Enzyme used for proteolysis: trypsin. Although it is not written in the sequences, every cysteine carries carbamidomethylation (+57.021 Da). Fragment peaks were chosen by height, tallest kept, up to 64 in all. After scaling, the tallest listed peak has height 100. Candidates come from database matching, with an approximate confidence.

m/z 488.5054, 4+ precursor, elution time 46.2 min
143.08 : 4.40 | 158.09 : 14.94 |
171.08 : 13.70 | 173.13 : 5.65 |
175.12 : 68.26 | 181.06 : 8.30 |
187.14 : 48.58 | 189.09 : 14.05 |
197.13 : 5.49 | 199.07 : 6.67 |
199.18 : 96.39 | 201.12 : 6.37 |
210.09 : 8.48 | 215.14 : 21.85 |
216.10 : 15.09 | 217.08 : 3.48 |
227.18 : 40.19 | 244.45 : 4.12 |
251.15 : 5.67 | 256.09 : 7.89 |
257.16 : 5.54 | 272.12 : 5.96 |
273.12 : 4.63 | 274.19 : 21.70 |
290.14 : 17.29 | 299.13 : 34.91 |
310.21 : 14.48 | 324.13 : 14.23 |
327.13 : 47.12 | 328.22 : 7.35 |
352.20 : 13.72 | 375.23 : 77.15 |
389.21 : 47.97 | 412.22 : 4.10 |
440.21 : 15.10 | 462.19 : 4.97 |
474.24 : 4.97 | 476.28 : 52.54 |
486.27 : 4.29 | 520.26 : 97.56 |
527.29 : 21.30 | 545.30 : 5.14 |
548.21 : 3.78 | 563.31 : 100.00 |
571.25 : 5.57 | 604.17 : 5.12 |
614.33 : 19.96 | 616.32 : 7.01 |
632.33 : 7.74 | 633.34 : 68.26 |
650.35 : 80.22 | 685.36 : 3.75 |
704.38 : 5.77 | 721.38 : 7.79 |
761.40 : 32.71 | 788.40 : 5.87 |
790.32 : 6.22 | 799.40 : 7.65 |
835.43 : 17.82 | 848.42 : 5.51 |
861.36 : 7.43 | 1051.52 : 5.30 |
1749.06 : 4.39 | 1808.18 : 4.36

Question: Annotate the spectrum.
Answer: 175.12 [y(1) +R], 274.19 [y(2) +V], 375.23 [y(3) +T], 476.28 [y(4) +T], 563.31 [y(5) +S], 650.35 [y(6) +S], 721.38 [y(7) +A], 835.43 [y(8) +N], 227.18 [b(2) +IL], 328.22 [b(3) +T], 158.09 [y(1)-NH3], 257.16 [y(2)-NH3], 545.30 [y(5)-H2O], 632.33 [y(6)-H2O], 310.21 [b(3)-H2O], 199.18 [a(2)], 171.08 [int(ST-H2O)], 173.13 [int(TV-CO)], 187.14 [int(LT-CO)], 189.09 [int(ST)], 197.13 [int(LT-H2O)], 201.12 [int(TV)], 215.14 [int(LT)], 216.10 [int(SQ)], 251.15 [int(LH)], 273.12 [int(NAS)], 324.13 [int(HAD)], 352.20 [int(TLH)]

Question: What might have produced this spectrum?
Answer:
1) ILTLHADHSQNASSTTVR (0.99)

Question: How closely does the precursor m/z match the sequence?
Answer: The theoretical m/z is 488.5053, which gives an error of +0.3 ppm.

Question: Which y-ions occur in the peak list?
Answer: y1, y2, y3, y4, y5, y6, y7 and y8.